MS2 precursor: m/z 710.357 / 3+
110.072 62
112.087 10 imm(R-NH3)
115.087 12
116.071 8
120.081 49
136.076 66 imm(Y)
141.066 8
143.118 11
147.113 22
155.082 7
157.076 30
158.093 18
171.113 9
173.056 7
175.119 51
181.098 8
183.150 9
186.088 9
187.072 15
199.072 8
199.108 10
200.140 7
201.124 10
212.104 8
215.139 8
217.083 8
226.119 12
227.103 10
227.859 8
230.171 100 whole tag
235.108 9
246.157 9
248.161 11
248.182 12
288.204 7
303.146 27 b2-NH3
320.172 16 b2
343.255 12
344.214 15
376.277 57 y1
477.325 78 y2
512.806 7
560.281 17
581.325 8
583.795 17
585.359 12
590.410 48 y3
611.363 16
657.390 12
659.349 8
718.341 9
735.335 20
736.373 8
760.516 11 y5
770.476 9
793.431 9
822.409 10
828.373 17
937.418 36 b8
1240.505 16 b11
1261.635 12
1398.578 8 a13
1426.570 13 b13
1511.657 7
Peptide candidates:
1. YRPGYNADMGDEGLLTK[+229.1629]	very strong
Mods: a TMT 6/10/11-plex tag on K17
Calculated monoisotopic mass: 2128.0462 Da
Share of listed intensity explained: 41%
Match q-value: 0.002
Organism: Drosophila melanogaster

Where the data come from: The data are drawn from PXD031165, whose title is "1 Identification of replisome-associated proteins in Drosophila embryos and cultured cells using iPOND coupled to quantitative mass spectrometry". Biological source: Drosophila melanogaster. Sample conditions: extract: iPOND streptavidin pull-down of EdU-labelled nascent chromatin; multiplexed conditions: EdU pulse and thymidine chase replicates. Proteins were subjected to digestion with trypsin. Fragmentation = HCD.